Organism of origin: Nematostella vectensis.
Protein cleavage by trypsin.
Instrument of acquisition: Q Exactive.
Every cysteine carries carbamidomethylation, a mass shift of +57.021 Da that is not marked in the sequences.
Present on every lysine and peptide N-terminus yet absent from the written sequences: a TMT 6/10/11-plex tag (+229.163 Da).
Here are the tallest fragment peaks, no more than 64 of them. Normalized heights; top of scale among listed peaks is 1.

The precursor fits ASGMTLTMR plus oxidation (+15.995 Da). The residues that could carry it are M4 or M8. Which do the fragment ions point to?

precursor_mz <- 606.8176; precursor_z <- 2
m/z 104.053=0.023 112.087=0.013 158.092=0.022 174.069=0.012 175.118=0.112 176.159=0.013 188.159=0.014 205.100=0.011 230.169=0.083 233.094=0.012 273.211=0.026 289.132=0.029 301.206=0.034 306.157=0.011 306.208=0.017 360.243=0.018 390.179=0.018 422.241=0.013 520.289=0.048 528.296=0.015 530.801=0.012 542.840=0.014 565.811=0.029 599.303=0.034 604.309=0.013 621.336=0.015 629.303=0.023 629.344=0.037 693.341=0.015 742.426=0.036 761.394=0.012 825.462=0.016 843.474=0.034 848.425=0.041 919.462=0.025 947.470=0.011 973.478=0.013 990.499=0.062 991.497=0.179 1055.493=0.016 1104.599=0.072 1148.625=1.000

y4 at 520.289, y5 at 621.336 and b5 at 693.341: consistent with M4, not with M8. So it is M4: ASGM[Oxidation]TLTMR.

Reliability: 99%
Peak assignments: [(175.118, "y1"), (230.169, "whole tag"), (520.289, "y4"), (848.425, "y8-CH4SO"), (629.344, "b5-CH4SO"), (742.426, "b6-CH4SO"), (301.206, "b1"), (843.474, "b7-CH4SO"), (289.132, "y2-NH3"), (273.211, "a1"), (104.053, "immonium M"), (158.092, "y1-NH3"), (390.179, "y3-NH3"), (360.243, "a2"), (693.341, "b5"), (528.296, "b4-CH4SO"), (621.336, "y5"), (112.087, "immonium R-NH3"), (604.309, "y5-NH3"), (761.394, "y7-CH4SO"), (306.157, "y2")]